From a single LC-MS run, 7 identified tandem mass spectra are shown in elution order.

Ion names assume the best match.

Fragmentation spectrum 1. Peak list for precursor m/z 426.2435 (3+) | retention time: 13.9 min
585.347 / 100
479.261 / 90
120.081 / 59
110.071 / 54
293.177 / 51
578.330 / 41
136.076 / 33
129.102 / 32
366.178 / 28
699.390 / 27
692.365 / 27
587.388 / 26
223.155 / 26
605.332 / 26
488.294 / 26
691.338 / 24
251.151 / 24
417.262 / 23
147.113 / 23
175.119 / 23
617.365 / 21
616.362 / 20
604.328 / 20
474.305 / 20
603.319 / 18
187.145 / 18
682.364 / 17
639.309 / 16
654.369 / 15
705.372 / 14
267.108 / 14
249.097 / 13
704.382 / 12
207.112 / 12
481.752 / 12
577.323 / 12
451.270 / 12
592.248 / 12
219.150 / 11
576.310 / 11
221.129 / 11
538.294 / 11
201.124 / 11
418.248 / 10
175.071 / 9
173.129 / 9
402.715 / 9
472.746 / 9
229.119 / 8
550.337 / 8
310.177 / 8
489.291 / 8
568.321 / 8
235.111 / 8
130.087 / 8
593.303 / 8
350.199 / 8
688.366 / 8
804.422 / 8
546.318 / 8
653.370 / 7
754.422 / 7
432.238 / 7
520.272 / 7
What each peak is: 175.119 = y1, 488.294 = y4, 585.347 = y5, 293.177 = y5++, 699.390 = y6, 350.199 = y6++, 251.151 = b2, 366.178 = b3, 479.261 = b4, 578.330 = b5, 568.321 = y5-NH3, 682.364 = y6-NH3, 223.155 = a2, 451.270 = a4, 550.337 = a5, 201.124 = int. ID-CO, 229.119 = int. ID, 110.071 = immonium H
Top candidate: HIDLVNPANKR
Chance of being right: 99%
Calculated mass: 1275.7048 Da
Cleavages seen: 7 of 10
Termini: one end was not made by the enzyme

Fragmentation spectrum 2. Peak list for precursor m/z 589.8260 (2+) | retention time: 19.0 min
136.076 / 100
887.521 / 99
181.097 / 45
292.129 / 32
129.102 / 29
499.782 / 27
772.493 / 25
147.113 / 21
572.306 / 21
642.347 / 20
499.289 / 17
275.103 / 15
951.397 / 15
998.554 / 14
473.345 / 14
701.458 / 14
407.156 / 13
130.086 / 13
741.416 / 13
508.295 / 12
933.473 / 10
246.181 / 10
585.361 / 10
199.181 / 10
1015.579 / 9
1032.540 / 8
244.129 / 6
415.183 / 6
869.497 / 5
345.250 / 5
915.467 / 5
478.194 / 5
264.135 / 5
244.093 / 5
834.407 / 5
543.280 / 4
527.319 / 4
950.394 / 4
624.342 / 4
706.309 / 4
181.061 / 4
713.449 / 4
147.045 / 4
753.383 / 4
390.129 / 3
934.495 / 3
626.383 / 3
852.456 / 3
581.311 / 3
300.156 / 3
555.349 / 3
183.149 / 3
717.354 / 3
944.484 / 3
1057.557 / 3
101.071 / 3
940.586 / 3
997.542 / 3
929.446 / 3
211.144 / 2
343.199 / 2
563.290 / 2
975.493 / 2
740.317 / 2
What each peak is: 147.113 = y1, 246.181 = y2, 345.250 = y3, 473.345 = y4, 701.458 = y6, 772.493 = y7, 887.521 = y8, 1015.579 = y9, 508.295 = y9++, 292.129 = b2, 407.156 = b3, 478.194 = b4, 706.309 = b6, 834.407 = b7, 933.473 = b8, 1032.540 = b9, 129.102 = y1-H2O, 130.086 = y1-NH3, 998.554 = y9-NH3, 499.289 = y9-H2O++, 499.782 = y9-NH3++, 275.103 = b2-NH3, 390.129 = b3-NH3, 264.135 = a2, 581.311 = parent-NH3++, 244.093 = int. QD, 244.129 = int. DK, 300.156 = int. DAL, 343.199 = int. DKV, 415.183 = int. DALD, 101.071 = immonium Q, 136.076 = immonium Y
Top candidate: YQDALDKVVK
Chance of being right: 99%
Calculated mass: 1177.6343 Da
Cleavages seen: 8 of 9
Termini: one end was not made by the enzyme

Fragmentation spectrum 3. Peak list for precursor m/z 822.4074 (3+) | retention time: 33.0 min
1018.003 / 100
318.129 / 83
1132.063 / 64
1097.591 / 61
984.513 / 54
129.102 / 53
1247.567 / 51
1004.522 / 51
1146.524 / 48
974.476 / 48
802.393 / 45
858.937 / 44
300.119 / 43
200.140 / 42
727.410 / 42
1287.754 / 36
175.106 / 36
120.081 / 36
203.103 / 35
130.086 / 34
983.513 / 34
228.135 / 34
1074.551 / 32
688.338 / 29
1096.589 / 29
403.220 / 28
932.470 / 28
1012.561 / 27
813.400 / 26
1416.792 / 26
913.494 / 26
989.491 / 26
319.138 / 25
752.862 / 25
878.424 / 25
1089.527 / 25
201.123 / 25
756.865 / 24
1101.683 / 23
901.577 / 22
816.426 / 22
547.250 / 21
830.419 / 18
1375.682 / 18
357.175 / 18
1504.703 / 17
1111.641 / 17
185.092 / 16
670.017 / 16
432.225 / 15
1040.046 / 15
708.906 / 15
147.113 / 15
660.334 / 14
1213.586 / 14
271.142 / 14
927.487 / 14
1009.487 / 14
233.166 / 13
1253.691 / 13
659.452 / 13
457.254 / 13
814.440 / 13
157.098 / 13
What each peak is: 727.410 = y6, 830.419 = y7, 974.476 = y9, 1146.524 = y11, 1247.567 = y12, 1375.682 = y13, 688.338 = y13++, 1504.703 = y14, 752.862 = y14++, 802.393 = y15++, 858.937 = y16++, 932.470 = y17++, 989.491 = y18++, 1018.003 = y19++, 1074.551 = y20++, 1132.063 = y21++, 203.103 = b2, 318.129 = b3, 813.400 = y7-NH3, 1009.487 = y19-NH3++, 185.092 = b2-H2O, 300.119 = b3-H2O, 175.106 = a2, 200.140 = int. NL-CO, 228.135 = int. NL, 432.225 = int. IGNF, 120.081 = immonium F
Top candidate: TTDIGNFIVEKTGDGSCPNLVER
Chance of being right: 90%

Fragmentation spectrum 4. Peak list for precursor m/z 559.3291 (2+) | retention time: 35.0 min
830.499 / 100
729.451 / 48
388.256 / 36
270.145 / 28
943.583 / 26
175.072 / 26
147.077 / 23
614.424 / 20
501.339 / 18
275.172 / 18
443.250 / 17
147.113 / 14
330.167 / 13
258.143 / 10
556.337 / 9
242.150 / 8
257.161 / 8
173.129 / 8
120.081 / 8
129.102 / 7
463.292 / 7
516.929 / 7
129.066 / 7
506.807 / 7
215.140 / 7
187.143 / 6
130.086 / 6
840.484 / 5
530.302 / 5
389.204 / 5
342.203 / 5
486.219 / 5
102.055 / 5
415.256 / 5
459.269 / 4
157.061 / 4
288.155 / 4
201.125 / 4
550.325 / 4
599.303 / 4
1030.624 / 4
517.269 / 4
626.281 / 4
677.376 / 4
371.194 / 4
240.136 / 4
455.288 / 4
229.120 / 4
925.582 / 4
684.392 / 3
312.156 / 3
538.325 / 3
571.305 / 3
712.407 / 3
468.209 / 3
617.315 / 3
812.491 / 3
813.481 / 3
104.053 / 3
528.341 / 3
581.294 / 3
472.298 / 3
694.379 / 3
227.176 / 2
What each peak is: 147.113 = y1, 275.172 = y2, 388.256 = y3, 501.339 = y4, 614.424 = y5, 729.451 = y6, 830.499 = y7, 943.583 = y8, 472.298 = y8++, 1030.624 = y9, 175.072 = b2, 288.155 = b3, 389.204 = b4, 617.315 = b6, 129.102 = y1-H2O, 130.086 = y1-NH3, 257.161 = y2-H2O, 258.143 = y2-NH3, 812.491 = y7-H2O, 463.292 = y8-H2O++, 506.807 = y9-H2O++, 157.061 = b2-H2O, 270.145 = b3-H2O, 371.194 = b4-H2O, 486.219 = b5-H2O, 599.303 = b6-H2O, 147.077 = a2, 550.325 = parent-H2O++, 173.129 = int. SL-CO, 187.143 = int. LT-CO, 201.125 = int. SL, 215.140 = int. LT, 227.176 = int. LI, 229.120 = int. DL, 242.150 = int. LQ, 312.156 = int. LTD-H2O, 330.167 = int. LTD, 342.203 = int. DLI, 443.250 = int. LTDL, 455.288 = int. DLIL
Top candidate: SSLTDLILQK
Chance of being right: 99%
Calculated mass: 1116.6390 Da
Cleavages seen: 9 of 9
Termini: one end was not made by the enzyme

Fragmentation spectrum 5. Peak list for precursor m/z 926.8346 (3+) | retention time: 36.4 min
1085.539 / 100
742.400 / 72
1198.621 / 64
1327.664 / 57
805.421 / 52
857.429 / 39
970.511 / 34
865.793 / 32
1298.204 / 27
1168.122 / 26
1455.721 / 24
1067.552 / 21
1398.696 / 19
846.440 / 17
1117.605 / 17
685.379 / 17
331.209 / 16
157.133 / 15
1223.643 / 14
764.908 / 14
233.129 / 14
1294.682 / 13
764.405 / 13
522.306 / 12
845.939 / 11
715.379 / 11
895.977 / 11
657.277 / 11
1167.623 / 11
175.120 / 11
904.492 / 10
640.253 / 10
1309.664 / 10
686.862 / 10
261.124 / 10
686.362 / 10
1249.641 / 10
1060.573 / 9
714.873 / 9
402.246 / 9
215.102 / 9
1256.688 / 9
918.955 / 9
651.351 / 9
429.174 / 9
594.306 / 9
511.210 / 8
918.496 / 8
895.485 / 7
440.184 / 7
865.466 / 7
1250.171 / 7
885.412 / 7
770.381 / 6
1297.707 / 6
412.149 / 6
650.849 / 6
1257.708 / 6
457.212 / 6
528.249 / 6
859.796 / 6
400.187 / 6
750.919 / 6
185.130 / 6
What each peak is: 175.120 = y1, 522.306 = y4, 805.421 = y7, 904.492 = y8, 1067.552 = y9, 1223.643 = y11, 1294.682 = y12, 1167.623 = y22++, 185.130 = b2, 686.362 = b13++, 764.405 = y14-NH3++, 157.133 = a2, 686.862 = b13++ M+1, 764.908 = y14-NH3++ M+1, 1168.122 = y22++ M+1
Top candidate: ALPYTNGPIHIGHLAGVYVPADIYAR
Chance of being right: 90%
Calculated mass: 2777.4653 Da
Cleavages seen: 10 of 25
Termini: one end was not made by the enzyme

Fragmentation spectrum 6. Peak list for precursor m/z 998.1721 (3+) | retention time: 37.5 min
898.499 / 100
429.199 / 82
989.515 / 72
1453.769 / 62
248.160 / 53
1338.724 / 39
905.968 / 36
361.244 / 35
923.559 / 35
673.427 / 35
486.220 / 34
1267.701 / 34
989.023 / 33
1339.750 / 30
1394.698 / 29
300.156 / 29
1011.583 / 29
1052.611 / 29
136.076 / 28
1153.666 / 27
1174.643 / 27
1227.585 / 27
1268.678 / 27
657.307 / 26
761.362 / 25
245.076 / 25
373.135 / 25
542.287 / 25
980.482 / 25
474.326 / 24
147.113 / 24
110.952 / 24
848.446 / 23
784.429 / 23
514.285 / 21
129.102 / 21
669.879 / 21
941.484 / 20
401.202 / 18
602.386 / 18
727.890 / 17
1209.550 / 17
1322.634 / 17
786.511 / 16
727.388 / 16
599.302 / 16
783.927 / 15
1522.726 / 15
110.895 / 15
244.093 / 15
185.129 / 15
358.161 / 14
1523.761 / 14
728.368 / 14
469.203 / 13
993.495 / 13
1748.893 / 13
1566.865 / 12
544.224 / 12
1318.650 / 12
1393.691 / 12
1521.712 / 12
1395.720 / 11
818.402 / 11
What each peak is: 147.113 = y1, 898.499 = y8, 1011.583 = y9, 1174.643 = y10, 1523.761 = y13, 244.093 = b2, 373.135 = b3, 486.220 = b4, 599.302 = b5, 129.102 = y1-H2O, 300.156 = int. IEG, 469.203 = int. PNQE, 136.076 = immonium Y
Top candidate: NEELINAQGSSVNIEGYYLPNQEVLAK
Chance of being right: 90%
Calculated mass: 2991.4825 Da
Cleavages seen: 9 of 26
Termini: one end was not made by the enzyme

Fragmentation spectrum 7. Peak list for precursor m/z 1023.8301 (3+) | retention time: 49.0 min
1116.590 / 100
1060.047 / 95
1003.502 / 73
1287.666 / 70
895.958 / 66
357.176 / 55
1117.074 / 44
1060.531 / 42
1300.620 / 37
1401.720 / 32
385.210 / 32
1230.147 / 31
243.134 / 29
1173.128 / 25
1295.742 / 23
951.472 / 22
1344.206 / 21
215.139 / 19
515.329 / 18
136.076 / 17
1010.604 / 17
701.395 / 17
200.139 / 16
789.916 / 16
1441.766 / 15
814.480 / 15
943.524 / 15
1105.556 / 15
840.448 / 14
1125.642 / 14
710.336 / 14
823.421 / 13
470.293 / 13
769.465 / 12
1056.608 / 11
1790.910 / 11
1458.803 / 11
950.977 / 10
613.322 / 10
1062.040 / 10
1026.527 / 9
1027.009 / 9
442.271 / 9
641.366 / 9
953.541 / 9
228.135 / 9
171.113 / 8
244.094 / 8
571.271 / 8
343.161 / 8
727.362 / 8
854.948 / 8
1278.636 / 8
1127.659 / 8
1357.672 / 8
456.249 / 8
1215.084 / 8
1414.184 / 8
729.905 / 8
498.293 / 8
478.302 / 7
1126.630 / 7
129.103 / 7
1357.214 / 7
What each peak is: 478.302 = y4, 641.366 = y5, 769.465 = y6, 1010.604 = y9, 1125.642 = y10, 1295.742 = y12, 1458.803 = y13, 729.905 = y13++, 854.948 = y15++, 1026.527 = y18++, 1062.040 = y19++, 1105.556 = y20++, 1300.620 = y23++, 1414.184 = y25++, 243.134 = b2, 357.176 = b3, 129.103 = y1-H2O, 1441.766 = y13-NH3, 215.139 = a2, 244.094 = int. DGA, 343.161 = int. GLDG, 136.076 = immonium Y
Top candidate: IENLGDW[Dioxidation]SADDLSYYGLDGAIKYAFLK
Chance of being right: 85%
Other possibilities: something else, 15%
Calculated mass: 3068.4655 Da
Cleavages seen: 14 of 26

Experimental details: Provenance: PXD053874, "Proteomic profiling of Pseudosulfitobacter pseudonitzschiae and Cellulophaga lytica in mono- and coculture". Organisms in this study: Cellulophaga lytica and Pseudosulfitobacter pseudonitzschiae. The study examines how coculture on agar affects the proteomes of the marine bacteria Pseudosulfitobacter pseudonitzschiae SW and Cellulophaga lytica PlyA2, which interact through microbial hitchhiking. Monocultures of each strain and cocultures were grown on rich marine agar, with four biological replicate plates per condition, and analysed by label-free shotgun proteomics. Sample details: material: cells from agar colonies; medium: RMAR agar (1.2% agar). Enzyme used for proteolysis: trypsin. Mass spectrometer: Orbitrap Exploris 480. Fragmentation method: HCD.